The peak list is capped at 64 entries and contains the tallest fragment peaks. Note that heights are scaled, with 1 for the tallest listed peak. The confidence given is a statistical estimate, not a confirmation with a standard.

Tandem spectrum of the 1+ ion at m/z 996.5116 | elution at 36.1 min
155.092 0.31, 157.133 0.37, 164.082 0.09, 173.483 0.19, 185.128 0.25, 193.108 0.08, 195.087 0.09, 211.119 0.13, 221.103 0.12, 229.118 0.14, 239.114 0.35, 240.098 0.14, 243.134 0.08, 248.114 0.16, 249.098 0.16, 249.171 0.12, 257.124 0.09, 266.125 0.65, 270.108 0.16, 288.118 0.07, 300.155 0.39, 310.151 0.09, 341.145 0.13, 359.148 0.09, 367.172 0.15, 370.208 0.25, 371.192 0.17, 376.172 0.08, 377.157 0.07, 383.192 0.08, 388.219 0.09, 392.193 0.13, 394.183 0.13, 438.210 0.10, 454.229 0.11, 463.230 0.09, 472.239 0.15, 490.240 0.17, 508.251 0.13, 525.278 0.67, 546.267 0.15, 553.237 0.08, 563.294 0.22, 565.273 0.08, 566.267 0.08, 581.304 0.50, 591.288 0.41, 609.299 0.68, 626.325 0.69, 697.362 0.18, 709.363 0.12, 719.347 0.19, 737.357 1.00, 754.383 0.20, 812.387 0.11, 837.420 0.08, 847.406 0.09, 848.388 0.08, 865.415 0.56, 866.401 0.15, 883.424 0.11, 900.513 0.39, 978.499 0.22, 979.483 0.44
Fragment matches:
m/z 388.219: y3 +QQL
m/z 525.278: y4 +H
m/z 626.325: y5 +T
m/z 697.362: y6 +A
m/z 812.387: y7 +D
m/z 185.128: b2 +AL
m/z 300.155: b3 +D
m/z 371.192: b4 +A
m/z 472.239: b5 +T
m/z 609.299: b6 +H
m/z 737.357: b7 +Q
m/z 865.415: b8 +Q
m/z 370.208: y3-H2O
m/z 508.251: y4-NH3
m/z 454.229: b5-H2O
m/z 591.288: b6-H2O
m/z 719.347: b7-H2O
m/z 847.406: b8-H2O
m/z 848.388: b8-NH3
m/z 157.133: a2
m/z 581.304: a6
m/z 709.363: a7
m/z 837.420: a8
m/z 978.499: precursor-H2O
m/z 979.483: precursor-NH3
m/z 211.119: int. TH-CO
m/z 221.103: int. TH-H2O
m/z 229.118: int. LD
m/z 239.114: int. TH
m/z 257.124: int. QQ
m/z 266.125: int. HQ
m/z 270.108: int. DAT-H2O
m/z 288.118: int. DAT
m/z 310.151: int. ATH
m/z 367.172: int. THQ
m/z 394.183: int. HQQ
m/z 438.210: int. ATHQ
Possible identities:
* ALDATHQQL (confidence 99%)
Modified residues: none
Backbone bonds with an ion: 7 of 8
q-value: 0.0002
From protein: Zinc finger protein 281 (ZNF281, Q9Y2X9)
Precursor neutral mass: 995.504 Da

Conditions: Sample source (organism): Homo sapiens. Sample details: run type: fraction series; strain: SK-N-MC expressing HLA-A*02:01; material: cells; health: Ewing sarcoma; treatment: interferon gamma; dose: 100 IU/mL; time: 24 h; extract: HLA class I peptides (bb7.2 immunoprecipitation); fraction: 2. No protease was added before measurement. The instrument was Orbitrap Fusion, and the fragmentation method was HCD.